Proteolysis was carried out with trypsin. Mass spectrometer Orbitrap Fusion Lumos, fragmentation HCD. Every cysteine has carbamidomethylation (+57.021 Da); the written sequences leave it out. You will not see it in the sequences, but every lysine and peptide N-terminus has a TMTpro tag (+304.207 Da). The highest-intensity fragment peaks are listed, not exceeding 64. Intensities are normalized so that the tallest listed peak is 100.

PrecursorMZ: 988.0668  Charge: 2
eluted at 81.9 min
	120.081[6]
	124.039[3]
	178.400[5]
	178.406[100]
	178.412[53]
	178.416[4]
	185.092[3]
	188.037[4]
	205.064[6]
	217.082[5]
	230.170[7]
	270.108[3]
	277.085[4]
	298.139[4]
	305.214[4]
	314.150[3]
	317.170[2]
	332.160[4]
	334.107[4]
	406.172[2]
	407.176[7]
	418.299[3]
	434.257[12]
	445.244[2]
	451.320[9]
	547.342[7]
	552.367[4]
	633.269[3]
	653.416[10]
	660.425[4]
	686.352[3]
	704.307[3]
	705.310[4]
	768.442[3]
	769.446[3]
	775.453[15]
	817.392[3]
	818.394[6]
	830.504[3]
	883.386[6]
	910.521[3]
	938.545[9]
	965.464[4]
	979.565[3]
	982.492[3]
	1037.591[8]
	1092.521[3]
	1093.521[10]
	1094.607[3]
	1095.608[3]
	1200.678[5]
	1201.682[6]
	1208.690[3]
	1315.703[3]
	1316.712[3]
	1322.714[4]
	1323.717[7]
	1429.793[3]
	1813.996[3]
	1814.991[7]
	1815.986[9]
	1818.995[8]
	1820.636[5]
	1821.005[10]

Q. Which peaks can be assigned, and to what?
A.
y1+ +K: 451.320
y2+ +T: 552.367
y3+ +T: 653.416
y4+ +D: 768.442
y6+ +GL: 938.545
y8+ +YV: 1200.678
y9+ +D: 1315.703
b1+ +E: 434.257
b2+ +L: 547.342
b3+ +L: 660.425
b4+ +D: 775.453
b6+ +YV: 1037.591
b7+ +G: 1094.607
b9+ +LD: 1322.714
cleaved tag: 305.214
b7+ isotope: 1095.608
y8+ isotope: 1201.682
y9+ isotope: 1316.712

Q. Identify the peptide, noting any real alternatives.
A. ELLDYVGLDTTK
Confidence: 99%